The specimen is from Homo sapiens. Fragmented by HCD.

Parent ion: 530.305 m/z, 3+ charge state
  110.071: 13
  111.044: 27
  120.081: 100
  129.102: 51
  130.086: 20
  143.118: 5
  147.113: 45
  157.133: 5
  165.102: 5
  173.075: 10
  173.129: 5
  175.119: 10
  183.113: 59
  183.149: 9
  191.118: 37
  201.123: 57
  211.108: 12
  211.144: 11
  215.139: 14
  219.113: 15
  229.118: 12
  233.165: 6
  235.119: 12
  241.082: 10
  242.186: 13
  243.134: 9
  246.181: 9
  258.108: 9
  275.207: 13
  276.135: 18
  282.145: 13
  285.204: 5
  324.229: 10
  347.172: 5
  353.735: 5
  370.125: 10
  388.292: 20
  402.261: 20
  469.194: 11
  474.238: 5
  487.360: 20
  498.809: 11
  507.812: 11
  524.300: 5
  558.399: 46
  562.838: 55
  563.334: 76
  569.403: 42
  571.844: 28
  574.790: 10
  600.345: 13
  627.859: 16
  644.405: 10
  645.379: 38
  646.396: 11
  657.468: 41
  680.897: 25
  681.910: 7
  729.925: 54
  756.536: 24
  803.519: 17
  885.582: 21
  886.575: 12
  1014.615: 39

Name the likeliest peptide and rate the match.
EVAFQEEVVAVLKK - secure

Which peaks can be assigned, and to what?
120.081 is imm(F); 563.334 is y10-NH3(2+); 201.123 is a2; 562.838 is y10-H2O(2+); 129.102 is y1-H2O; 558.399 is y5; 147.113 is y1; 657.468 is y6; 1014.615 is y9; 645.379 is y11(2+); 191.118 is int. AF-CO; 571.844 is y10(2+); 680.897 is y12(2+); 756.536 is y7; 885.582 is y8; 487.360 is y4; 130.086 is y1-NH3; 388.292 is y3; 276.135 is int. FQ; 219.113 is int. AF; 275.207 is y2; 242.186 is int. LK; 282.145 is b3-H2O; 211.108 is b2-H2O; 229.118 is b2; 507.812 is y9(2+); 498.809 is y9-H2O(2+); 258.108 is int. QE; 347.172 is int. AFQ; 524.300 is prec-H2O(3+)

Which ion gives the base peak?
The ion at m/z 120.081 is imm(F), corresponding to the immonium ion of phenylalanine.

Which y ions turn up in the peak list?
y1, y2, y3, y4, y5, y6, y7, y8, y9, y10, y11 and y12.